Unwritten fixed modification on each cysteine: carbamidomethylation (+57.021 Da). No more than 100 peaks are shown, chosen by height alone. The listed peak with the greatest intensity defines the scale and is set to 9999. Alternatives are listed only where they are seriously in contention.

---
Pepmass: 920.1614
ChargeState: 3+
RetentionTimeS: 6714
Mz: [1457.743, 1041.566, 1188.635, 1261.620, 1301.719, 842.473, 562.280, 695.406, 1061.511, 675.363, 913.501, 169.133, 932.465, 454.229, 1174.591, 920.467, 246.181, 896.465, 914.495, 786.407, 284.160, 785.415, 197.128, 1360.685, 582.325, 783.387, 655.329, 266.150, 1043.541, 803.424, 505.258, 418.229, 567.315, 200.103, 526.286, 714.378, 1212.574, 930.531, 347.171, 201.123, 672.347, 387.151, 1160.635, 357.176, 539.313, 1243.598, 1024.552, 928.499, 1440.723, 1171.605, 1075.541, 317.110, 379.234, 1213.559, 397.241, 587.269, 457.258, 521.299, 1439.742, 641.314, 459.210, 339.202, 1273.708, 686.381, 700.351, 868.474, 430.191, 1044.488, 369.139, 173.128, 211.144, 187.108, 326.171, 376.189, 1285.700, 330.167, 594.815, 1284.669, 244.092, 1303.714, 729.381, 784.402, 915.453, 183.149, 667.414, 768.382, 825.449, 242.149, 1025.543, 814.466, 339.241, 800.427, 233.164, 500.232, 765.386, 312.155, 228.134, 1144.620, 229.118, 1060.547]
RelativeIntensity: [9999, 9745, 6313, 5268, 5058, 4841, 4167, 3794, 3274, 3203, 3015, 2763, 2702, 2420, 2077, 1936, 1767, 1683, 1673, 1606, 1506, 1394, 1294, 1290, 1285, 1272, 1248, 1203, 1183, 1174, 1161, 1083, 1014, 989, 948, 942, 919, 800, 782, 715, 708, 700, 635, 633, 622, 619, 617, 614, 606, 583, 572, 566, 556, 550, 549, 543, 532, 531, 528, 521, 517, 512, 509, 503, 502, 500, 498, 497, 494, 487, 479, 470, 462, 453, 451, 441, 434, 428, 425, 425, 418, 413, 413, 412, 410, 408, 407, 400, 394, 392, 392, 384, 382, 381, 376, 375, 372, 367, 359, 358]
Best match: KPLQDIFAQFLPVSLEEQLGSGDVK - 99%
Mods: none
Calculated mass: 2757.4589 Da
Precursor error: +1.3 ppm
Backbone bonds with an ion: 19 of 24
Annotated peaks:
m/z 1457.743: y14
m/z 1041.566: b9
m/z 1188.635: b10
m/z 1261.620: y12
m/z 1301.719: b11
m/z 842.473: b7
m/z 562.280: y6
m/z 695.406: b6
m/z 1061.511: y10
m/z 675.363: y7
m/z 913.501: b8
m/z 169.133: int(PV-CO)
m/z 932.465: y9
m/z 454.229: int(PLQD)
m/z 1174.591: y11
m/z 246.181: y2
m/z 786.407: y8-NH3
m/z 284.160: int(PVS)
m/z 785.415: y8-H2O
m/z 197.128: int(PV)
m/z 1360.685: y13
m/z 582.325: b5
m/z 655.329: int(PVSLEE)
m/z 266.150: int(PVS-H2O)
m/z 803.424: y8
m/z 505.258: y5
m/z 418.229: y4
m/z 567.315: int(PLQDI)
m/z 200.103: int(AQ)
m/z 526.286: int(PVSLE)
m/z 714.378: int(PLQDIF)
m/z 347.171: int(FAQ)
m/z 201.123: int(SL)
m/z 387.151: int(EEQ)
m/z 1160.635: a10
m/z 357.176: int(LQD)
m/z 1243.598: y12-H2O
m/z 1024.552: b9-NH3
m/z 1440.723: y14-NH3
m/z 1171.605: b10-NH3
m/z 317.110: int(GSGD)
m/z 397.241: int(LPVS)
m/z 457.258: b8(2+)
m/z 1439.742: y14-H2O
m/z 459.210: int(SLEE)
m/z 339.202: b6-H2O(2+)
m/z 1044.488: y10-NH3
m/z 369.139: int(EEQ-H2O)
m/z 173.128: int(SL-CO)
m/z 211.144: int(PL)
m/z 187.108: int(VS)
m/z 330.167: int(SLE)
m/z 594.815: b10(2+)
m/z 244.092: int(QD)
m/z 729.381: y14(2+)
m/z 183.149: int(PL-CO)
m/z 667.414: a6
m/z 825.449: b7-NH3
m/z 242.149: int(LQ)
m/z 339.241: b3
m/z 500.232: int(LEEQ)
m/z 312.155: int(SLE-H2O)
m/z 229.118: int(DI)

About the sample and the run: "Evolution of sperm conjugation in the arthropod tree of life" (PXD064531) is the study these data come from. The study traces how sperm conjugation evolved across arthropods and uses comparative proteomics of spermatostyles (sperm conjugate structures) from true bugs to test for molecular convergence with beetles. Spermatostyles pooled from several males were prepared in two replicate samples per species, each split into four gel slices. Conditions of this sample: organism: Cuerna striata; material: spermatostyles (pooled from several males); extract: SDS-PAGE gel slice, in-gel tryptic digest; fraction: gel slice 2. Protease used: trypsin. Run on Orbitrap Fusion Lumos.